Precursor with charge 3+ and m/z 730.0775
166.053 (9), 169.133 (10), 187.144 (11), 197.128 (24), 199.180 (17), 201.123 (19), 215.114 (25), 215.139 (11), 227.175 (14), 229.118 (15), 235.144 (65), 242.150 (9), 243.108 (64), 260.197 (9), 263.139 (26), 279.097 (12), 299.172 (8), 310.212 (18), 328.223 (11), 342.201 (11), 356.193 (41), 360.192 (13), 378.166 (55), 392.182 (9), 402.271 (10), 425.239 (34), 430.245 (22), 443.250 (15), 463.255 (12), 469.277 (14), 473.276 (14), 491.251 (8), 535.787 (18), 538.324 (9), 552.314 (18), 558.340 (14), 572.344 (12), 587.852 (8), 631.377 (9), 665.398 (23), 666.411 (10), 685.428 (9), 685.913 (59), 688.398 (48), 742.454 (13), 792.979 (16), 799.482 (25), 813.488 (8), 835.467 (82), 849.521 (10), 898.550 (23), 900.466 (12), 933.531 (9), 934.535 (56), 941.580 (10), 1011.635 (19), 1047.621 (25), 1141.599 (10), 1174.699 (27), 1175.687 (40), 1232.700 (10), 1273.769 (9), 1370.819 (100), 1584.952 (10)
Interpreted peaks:
215.114,a2
242.150,internal-IGA
243.108,b2
260.197,y2
299.172,internal-GIGA
310.212,internal-IIT-H2O
328.223,internal-IIT
356.193,b3
402.271,y4
469.277,b4
552.314,b5-H2O
631.377,y6
665.398,b6-H2O
688.398,y7
835.467,y8
900.466,b8
934.535,y9
1047.621,y10
1141.599,b11
1175.687,y12
Suggested sequence: (+57.02)-NAIITLC(+57.02)GIGALVFGTQAAIK [0.70]
Neutral mass: 2187.211 Da

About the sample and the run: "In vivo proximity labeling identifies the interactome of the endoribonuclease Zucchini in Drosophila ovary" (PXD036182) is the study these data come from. Sample species: Drosophila melanogaster. Conditions of this sample: material: ovary; genotype: transgenic Zucchini-TurboID; treatment: bait: Zucchini-TurboID; extract: streptavidin-enriched biotinylated peptides. Proteolysis: trypsin. Spectra were acquired by HCD fragmentation; the instrument was Orbitrap Eclipse.